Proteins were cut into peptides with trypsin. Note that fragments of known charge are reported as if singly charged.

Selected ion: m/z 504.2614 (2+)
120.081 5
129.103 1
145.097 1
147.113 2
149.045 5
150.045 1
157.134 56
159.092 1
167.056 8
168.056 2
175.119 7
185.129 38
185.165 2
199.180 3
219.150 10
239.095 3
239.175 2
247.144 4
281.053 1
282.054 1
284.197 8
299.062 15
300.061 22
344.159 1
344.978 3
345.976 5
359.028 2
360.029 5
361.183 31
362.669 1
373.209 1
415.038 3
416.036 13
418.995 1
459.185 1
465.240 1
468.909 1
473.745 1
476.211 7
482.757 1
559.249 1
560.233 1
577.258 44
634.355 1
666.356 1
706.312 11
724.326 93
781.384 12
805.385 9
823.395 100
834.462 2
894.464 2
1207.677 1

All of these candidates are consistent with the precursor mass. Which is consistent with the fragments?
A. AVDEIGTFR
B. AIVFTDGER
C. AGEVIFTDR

Option B, AIVFTDGER.

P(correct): 0.99
What each peak is: 175.119 [y1+], 361.183 [y3+], 476.211 [y4+], 577.258 [y5+], 724.326 [y6+], 362.669 [y6++], 823.395 [y7+], 185.129 [b2+], 284.197 [b3+], 344.159 [y3-NH3+], 459.185 [y4-NH3+], 559.249 [y5-H2O+], 560.233 [y5-NH3+], 706.312 [y6-H2O+], 805.385 [y7-H2O+], 157.134 [a2+], 219.150 [int VF-CO], 247.144 [int VF], 120.081 [imm. F]